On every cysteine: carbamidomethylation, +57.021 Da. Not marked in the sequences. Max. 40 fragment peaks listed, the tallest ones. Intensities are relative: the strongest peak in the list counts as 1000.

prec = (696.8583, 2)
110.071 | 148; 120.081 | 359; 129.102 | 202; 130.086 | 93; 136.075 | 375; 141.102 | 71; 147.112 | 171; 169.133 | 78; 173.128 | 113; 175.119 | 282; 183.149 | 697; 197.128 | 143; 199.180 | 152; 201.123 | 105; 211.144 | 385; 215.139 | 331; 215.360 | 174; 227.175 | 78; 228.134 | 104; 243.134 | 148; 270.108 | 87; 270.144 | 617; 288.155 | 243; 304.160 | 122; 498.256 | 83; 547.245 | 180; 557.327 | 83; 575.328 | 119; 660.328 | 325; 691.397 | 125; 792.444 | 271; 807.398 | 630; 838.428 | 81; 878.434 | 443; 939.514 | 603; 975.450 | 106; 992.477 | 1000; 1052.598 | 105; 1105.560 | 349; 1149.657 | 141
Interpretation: SSLLNAFLNEER, 99%
PTMs: none | Precursor mass error: -1.8 ppm | Bond coverage: 8 of 11 | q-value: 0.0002 | Order not fixed by the main ion series: S1-L3, N9-E10
Peak annotations: 175.119 y1 +R; 304.160 y2 +E; 547.245 y4 +NE; 660.328 y5 +L; 807.398 y6 +F; 878.434 y7 +A; 992.477 y8 +N; 1105.560 y9 +L; 288.155 b3 +SSL; 975.450 y8-NH3; 270.144 b3-H2O; 498.256 b5-NH3; 173.128 internal SL-CO; 199.180 internal LL-CO; 201.123 internal SL; 227.175 internal LL; 228.134 internal LN; 120.081 immonium F

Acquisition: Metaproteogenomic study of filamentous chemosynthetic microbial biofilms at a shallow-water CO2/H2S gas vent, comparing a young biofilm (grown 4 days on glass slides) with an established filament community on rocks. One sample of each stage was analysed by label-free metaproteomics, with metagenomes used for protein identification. Experimental condition: organism: microbial mat metagenome (Epsilon- and Gammaproteobacteria); material: filamentous microbial biofilm; setting: shallow-water marine gas vent, about 3 m depth; extract: total protein, Laemmli buffer and urea, in-gel trypsin digest; method: label-free nanoLC-MS/MS, C18, Q Exactive HF, data-dependent acquisition. Digestion of the proteins employed trypsin.